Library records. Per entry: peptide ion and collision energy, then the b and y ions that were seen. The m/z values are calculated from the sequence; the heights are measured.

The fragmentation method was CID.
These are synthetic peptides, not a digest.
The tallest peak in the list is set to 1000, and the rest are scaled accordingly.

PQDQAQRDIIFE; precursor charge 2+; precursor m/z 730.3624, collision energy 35
	226.119; 70 (b(2))
	295.129; 400 (y(2))
	341.146; 120 (b(3))
	408.213; 70 (y(3))
	412.704; 120 (b(7) 2+)
	469.204; 90 (b(4))
	470.218; 860 (b(8) 2+)
	521.297; 40 (y(4))
	526.760; 670 (b(9) 2+)
	540.241; 50 (b(5))
	560.293; 30 (y(9) 2+)
	583.302; 630 (b(10) 2+)
	617.807; 30 (y(10) 2+)
	636.324; 20 (y(5))
	656.836; 1000 (b(11) 2+)
	668.300; 80 (b(6))
	681.836; 10 (y(11) 2+)
	792.425; 110 (y(6))
	824.401; 150 (b(7))
	920.484; 70 (y(7))
	939.428; 200 (b(8))
	991.521; 70 (y(8))
	1052.512; 560 (b(9))
	1119.579; 70 (y(9))
	1165.596; 790 (b(10))
	1234.606; 140 (y(10))
	1312.664; 20 (b(11))

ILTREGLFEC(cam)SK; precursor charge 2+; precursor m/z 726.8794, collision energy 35
	227.175; 30 (b(2))
	234.145; 100 (y(2))
	394.175; 470 (y(3))
	465.774; 10 (b(8) 2+)
	484.324; 110 (b(4))
	485.221; 30 (y(8) 2+)
	523.218; 200 (y(4))
	530.295; 40 (b(9) 2+)
	563.271; 40 (y(9) 2+)
	610.311; 20 (b(10) 2+)
	613.367; 370 (b(5))
	653.827; 50 (b(11) 2+)
	670.388; 650 (b(6))
	783.472; 480 (b(7))
	840.392; 260 (y(7))
	930.541; 550 (b(8))
	969.435; 150 (y(8))
	1059.583; 1000 (b(9))
	1125.536; 40 (y(9))
	1219.614; 320 (b(10))
	1226.583; 180 (y(10))
	1306.646; 250 (b(11))

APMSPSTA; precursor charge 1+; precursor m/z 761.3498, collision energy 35
	278.135; 20 (y(3))
	300.138; 40 (b(3))
	375.187; 1000 (y(4))
	387.170; 500 (b(4))
	462.219; 450 (y(5))
	484.222; 90 (b(5))
	571.254; 190 (b(6))
	593.260; 70 (y(6))
	672.302; 470 (b(7))
	690.313; 300 (y(7))

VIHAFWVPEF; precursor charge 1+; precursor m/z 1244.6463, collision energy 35
	421.256; 10 (b(4))
	568.324; 50 (b(5))
	754.404; 210 (b(6))
	853.472; 1000 (b(7))
	1032.494; 20 (y(8))
	1079.567; 30 (b(9))